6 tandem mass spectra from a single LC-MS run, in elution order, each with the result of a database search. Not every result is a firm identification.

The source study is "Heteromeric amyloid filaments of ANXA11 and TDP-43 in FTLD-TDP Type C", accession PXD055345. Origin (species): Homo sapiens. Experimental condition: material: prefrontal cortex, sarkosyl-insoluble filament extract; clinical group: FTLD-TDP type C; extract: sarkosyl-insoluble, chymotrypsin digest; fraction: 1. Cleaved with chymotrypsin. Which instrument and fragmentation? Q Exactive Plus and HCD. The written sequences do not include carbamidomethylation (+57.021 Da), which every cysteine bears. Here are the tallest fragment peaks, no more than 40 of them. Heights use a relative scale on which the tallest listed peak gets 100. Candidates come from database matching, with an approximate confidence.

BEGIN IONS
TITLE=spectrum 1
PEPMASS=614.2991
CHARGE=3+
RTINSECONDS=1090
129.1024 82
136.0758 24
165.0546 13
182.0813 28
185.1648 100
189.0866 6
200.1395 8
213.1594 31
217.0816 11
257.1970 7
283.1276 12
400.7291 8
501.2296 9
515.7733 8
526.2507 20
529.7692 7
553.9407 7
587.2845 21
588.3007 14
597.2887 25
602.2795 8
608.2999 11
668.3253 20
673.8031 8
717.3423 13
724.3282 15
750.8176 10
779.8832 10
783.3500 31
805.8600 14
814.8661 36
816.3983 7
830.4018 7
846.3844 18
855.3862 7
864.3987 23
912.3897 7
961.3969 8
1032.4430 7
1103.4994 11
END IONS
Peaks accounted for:
182.0813  y1
283.1276  y2
526.2507  y4
597.2887  y5
668.3253  y6
783.3500  y7
912.3897  y8
750.8176  y13++
814.8661  y14++
864.3987  y15++
213.1594  b2
400.7291  b7++
529.7692  b9++
587.2845  b10++
779.8832  b14++
830.4018  b15++
805.8600  y14-H2O++
855.3862  y15-H2O++
185.1648  a2
608.2999  precursor-H2O+++
189.0866  internal-SE-CO
200.1395  internal-AK
217.0816  internal-SE
257.1970  internal-KK
136.0758  immonium Y
Peptide candidates:
- IVKKSEDEEDAAKDTY, probability 99%
Error: +0.9 ppm; Intensity explained: 68%; Protein's organism: Homo sapiens

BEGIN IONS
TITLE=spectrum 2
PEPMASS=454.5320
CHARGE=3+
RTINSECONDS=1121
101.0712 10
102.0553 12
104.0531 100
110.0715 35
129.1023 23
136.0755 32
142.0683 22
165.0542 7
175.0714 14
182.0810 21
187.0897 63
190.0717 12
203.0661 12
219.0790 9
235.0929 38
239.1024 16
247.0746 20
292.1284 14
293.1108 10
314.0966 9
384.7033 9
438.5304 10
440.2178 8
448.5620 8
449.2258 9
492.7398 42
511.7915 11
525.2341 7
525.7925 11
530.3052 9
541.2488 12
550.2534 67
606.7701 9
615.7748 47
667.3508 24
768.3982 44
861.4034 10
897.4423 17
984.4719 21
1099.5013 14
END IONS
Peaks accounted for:
182.0810  y1
239.1024  y2
667.3508  y6
768.3982  y7
384.7033  y7++
897.4423  y8
449.2258  y8++
984.4719  y9
492.7398  y9++
1099.5013  y10
550.2534  y10++
615.7748  y11++
440.2178  y8-H2O++
541.2488  y10-H2O++
606.7701  y11-H2O++
235.0929  a2
175.0714  internal-DS-CO
203.0661  internal-DS
219.0790  internal-MD-CO
247.0746  internal-MD
102.0553  immonium E
104.0531  immonium M
136.0755  immonium Y
Peptide candidates:
- MMDSETGRSKGY, probability 99%
Error: -0.7 ppm; Intensity explained: 69%; Protein's organism: Homo sapiens

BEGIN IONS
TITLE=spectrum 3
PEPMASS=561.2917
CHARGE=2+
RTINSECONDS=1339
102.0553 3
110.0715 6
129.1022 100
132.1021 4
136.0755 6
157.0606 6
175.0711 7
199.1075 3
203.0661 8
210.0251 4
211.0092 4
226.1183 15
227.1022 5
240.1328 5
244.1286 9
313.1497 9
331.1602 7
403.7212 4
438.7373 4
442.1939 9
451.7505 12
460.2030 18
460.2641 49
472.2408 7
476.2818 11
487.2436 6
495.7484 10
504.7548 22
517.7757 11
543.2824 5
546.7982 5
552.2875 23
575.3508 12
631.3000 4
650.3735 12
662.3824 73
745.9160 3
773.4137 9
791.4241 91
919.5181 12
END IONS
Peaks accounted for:
132.1021  y1
476.2818  y4
575.3508  y5
662.3824  y6
791.4241  y7
919.5181  y8
460.2641  y8++
517.7757  y9++
203.0661  b2
331.1602  b3
460.2030  b4
495.7484  b9++
773.4137  y7-H2O
451.7505  y8-NH3++
313.1497  b3-H2O
442.1939  b4-H2O
175.0711  a2
552.2875  precursor-H2O++
244.1286  internal-DK
102.0553  immonium E
Peptide candidates:
- SDKESVRTSL, probability 99%
Error: -3.2 ppm; Intensity explained: 63%

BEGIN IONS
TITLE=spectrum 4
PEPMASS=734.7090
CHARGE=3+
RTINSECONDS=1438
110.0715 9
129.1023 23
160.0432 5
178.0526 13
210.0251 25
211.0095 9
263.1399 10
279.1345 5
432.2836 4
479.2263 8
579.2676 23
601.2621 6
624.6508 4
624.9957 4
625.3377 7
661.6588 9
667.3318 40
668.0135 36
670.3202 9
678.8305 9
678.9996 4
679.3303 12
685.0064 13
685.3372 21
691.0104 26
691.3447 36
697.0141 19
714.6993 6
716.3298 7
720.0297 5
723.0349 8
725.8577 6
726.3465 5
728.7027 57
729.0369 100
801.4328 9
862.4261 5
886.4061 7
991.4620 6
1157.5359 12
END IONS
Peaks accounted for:
432.2836  y4
801.4328  y14++
601.2621  b5
479.2263  b8++
1157.5359  b10
579.2676  b10++
728.7027  precursor-H2O+++
729.0369  precursor-NH3+++
Peptide candidates:
- AEERDRAEAEAREKETKAL, probability 60%

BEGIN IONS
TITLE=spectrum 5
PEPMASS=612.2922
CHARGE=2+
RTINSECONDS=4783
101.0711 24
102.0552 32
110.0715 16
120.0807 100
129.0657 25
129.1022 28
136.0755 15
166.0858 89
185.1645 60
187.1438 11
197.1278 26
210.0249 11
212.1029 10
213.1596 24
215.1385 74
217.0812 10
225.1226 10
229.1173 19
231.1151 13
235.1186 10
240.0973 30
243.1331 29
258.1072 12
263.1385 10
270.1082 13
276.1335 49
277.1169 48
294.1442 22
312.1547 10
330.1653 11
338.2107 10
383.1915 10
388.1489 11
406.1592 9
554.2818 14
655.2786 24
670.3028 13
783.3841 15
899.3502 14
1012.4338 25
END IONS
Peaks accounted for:
166.0858  y1
294.1442  y2
243.1331  b2
276.1335  y2-H2O
277.1169  y2-NH3
406.1592  y3-NH3
225.1226  b2-H2O
338.2107  b3-H2O
554.2818  b5-H2O
783.3841  b8-H2O
102.0552  a1
215.1385  a2
129.0657  internal-AG
217.0812  internal-DT
229.1173  internal-LD
240.0973  internal-EQ-H2O
258.1072  internal-EQ
312.1547  internal-LDT-H2O
330.1653  internal-LDT
101.0711  immonium Q
120.0807  immonium F
Peptide candidates:
- EILDTAGTEQF, probability 90%
Error: -1.6 ppm; Intensity explained: 65%

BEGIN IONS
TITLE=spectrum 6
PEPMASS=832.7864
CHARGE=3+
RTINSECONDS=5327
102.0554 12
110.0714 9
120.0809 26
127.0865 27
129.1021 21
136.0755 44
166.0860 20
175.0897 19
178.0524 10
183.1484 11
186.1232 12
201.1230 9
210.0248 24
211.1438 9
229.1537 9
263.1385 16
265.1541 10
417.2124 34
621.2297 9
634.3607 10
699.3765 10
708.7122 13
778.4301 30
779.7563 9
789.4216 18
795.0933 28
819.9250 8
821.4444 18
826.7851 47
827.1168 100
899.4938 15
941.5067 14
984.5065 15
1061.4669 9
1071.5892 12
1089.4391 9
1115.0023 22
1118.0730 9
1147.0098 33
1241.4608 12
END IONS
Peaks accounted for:
778.4301  y14++
899.4938  y16++
699.3765  b6
941.5067  b8
634.3607  b11++
819.9250  b15++
984.5065  b18++
1118.0730  b20-NH3++
826.7851  precursor-H2O+++
827.1168  precursor-NH3+++
102.0554  immonium E
Peptide candidates:
- QARTIEIEGLRGANESLERQIL, probability 60%